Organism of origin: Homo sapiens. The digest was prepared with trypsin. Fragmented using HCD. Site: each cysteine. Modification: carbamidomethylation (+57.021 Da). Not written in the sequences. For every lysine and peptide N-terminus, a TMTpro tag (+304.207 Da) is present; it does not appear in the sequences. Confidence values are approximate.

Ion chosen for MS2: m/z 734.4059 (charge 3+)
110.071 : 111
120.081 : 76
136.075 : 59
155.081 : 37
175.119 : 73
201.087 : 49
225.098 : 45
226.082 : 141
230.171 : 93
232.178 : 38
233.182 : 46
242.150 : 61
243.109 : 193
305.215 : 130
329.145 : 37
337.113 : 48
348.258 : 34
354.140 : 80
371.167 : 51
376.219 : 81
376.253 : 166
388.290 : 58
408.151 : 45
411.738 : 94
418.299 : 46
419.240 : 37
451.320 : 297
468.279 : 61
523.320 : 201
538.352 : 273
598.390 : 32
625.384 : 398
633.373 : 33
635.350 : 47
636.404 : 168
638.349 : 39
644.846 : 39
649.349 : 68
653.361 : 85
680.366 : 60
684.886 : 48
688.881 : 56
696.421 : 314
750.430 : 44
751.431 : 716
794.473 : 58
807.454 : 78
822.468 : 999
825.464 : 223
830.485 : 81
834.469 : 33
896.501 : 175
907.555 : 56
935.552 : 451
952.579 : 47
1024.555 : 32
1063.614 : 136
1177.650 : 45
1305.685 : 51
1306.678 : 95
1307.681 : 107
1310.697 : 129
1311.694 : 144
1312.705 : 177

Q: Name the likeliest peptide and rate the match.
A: AFLDALQNQAEASSK [99%]

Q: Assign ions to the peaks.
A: 120.081: imm(F), 201.087: internal AE, 242.150: internal LQ, 243.109: internal QN, 305.215: cleaved tag, 329.145: internal QAE, 348.258: a1, 371.167: internal QNQ, 376.253: b1, 451.320: y1, 523.320: b2, 538.352: y2, 625.384: y3, 636.404: b3, 696.421: y4, 751.431: b4, 794.473: a5, 807.454: y5-18, 822.468: b5, 825.464: y5, 896.501: y6, 907.555: a6, 935.552: b6, 1024.555: y7, 1063.614: b7, 1177.650: b8

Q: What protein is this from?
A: Heat shock protein 75 kDa, mitochondrial (TRAP1, Q12931), residues 182 to 196.

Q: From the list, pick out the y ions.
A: y1, y2, y3, y4, y5, y6 and y7.